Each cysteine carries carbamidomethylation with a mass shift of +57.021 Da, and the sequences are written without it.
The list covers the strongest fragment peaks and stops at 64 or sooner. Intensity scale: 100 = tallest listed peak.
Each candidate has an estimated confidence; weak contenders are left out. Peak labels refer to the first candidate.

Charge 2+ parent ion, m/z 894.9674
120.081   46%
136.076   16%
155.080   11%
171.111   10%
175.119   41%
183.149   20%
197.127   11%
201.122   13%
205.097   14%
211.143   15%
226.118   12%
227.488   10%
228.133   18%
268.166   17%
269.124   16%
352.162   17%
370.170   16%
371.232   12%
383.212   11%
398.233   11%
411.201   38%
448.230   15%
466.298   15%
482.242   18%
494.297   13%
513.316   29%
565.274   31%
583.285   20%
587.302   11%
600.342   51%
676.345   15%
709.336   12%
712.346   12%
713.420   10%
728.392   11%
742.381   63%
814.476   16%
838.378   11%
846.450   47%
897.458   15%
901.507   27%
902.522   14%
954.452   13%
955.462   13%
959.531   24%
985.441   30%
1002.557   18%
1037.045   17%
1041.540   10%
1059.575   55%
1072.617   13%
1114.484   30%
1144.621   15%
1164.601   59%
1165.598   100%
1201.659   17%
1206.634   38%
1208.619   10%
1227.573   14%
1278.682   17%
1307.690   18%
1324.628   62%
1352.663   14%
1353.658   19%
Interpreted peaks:
* 175.12 = y1
* 513.32 = y4
* 600.34 = y5
* 713.42 = y6
* 814.48 = y7
* 901.51 = y8
* 1002.56 = y9
* 1059.58 = y10
* 1206.63 = y11
* 1307.69 = y12
* 411.20 = b3
* 482.24 = b4
* 583.29 = b5
* 565.27 = b5-18
* 712.35 = b6-18
* 383.21 = a3
* 120.08 = F immonium
Candidates:
1) [-17.0265]-QWIATFGTSTISPQLR - 0.99
PTMs: cyclisation to pyroglutamate on the N-terminus
Elemental formula: C82H125N21O24
Calculated mass: 1787.9206 Da
Mass error: -0.2 ppm
Matched intensity: 33%
Protein match: Transmembrane serine protease 11D (TMPRSS11D, F1N205)
Protein positions: 236-251
Measured neutral mass: 1787.920 Da

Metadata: Biological source: Bos taurus. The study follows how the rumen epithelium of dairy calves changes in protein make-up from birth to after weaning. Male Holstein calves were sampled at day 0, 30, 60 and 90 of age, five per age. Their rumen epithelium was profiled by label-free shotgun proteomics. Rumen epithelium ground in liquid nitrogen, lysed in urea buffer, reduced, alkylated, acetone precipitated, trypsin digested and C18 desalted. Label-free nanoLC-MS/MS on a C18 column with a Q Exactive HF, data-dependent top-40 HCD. The sample: strain: Holstein; material: rumen epithelium. Proteins were digested with trypsin. Note that the data were acquired on Q Exactive HF with HCD fragmentation.